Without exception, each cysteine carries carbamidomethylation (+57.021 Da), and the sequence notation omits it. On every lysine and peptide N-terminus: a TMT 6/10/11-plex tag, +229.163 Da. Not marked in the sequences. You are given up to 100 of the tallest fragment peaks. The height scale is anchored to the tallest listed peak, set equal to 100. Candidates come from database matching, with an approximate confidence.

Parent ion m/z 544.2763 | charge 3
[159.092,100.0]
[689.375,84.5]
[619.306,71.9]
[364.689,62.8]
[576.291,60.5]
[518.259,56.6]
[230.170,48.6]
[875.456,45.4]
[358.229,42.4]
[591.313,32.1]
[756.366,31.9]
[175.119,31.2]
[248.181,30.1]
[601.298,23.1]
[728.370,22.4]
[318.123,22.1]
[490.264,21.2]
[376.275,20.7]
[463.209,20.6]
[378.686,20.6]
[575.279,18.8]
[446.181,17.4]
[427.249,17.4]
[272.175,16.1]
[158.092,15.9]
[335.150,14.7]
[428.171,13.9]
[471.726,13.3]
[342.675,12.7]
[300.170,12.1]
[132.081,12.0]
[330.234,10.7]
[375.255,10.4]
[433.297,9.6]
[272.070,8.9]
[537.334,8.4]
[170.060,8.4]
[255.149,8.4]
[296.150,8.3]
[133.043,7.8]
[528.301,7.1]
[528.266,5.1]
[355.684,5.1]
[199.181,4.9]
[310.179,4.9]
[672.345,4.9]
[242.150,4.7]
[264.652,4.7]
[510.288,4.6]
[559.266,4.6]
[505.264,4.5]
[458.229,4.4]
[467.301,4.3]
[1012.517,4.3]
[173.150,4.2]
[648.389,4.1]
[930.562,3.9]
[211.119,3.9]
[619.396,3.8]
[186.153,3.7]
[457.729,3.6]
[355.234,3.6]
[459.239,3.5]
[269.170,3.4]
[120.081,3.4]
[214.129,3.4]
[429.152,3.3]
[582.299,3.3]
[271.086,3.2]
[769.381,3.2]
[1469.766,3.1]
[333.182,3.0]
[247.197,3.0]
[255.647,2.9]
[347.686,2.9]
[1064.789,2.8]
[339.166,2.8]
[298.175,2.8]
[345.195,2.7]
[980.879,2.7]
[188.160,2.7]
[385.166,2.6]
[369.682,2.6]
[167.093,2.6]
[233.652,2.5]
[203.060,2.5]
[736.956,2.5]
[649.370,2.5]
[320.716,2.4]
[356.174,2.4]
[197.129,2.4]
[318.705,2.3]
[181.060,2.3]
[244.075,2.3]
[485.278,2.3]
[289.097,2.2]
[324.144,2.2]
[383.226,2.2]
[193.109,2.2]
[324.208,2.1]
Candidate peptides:
* QCTHWLIQCR (prob. 99%)
Modified residues: only the fixed ones
Monoisotopic mass: 1629.8071 Da
Error: -0.0 ppm
Matched intensity: 69%
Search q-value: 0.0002
Source protein: Proto-oncogene vav (VAV1, P15498)
Neutral mass: 1629.807 Da
Residues the ladder does not order: none
Explained peaks: immonium C(cam) at 133.043 | y_1-NH3 at 158.092 | immonium W at 159.092 | y_1 at 175.119 | tag ion at 230.170 | internal IQ at 242.150 | internal WL-CO at 272.175 | internal QC at 289.097 | internal HW-CO at 296.150 | internal WL at 300.170 | y_2-NH3 at 318.123 | internal HW at 324.144 | a_1 at 330.234 | y_2 at 335.150 | y_5++ at 345.195 | internal LIQ at 355.234 | b_1 at 358.229 | b_4-H2O++ at 369.682 | b_4++ at 378.686 | y_3-NH3 at 446.181 | y_3 at 463.209 | b_5++ at 471.726 | a_2 at 490.264 | b_2 at 518.259 | b_6++ at 528.266 | y_4-NH3 at 559.266 | y_4 at 576.291 | a_3 at 591.313 | b_3-H2O at 601.298 | b_3 at 619.306 | y_5-NH3 at 672.345 | y_5 at 689.375 | a_4 at 728.370 | b_4 at 756.366 | y_6 at 875.456 | y_7 at 1012.517

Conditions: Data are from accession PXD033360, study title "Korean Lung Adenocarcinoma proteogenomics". Source species: Homo sapiens. The sample: material: lung tissue; clinical group: never-smoker lung adenocarcinoma without EGFR or ALK alteration; extract: tryptic peptides, high-pH reversed-phase fraction, global proteome; fraction: 4. Peptides were produced with trypsin as the protease. Which instrument and fragmentation? Q Exactive and HCD.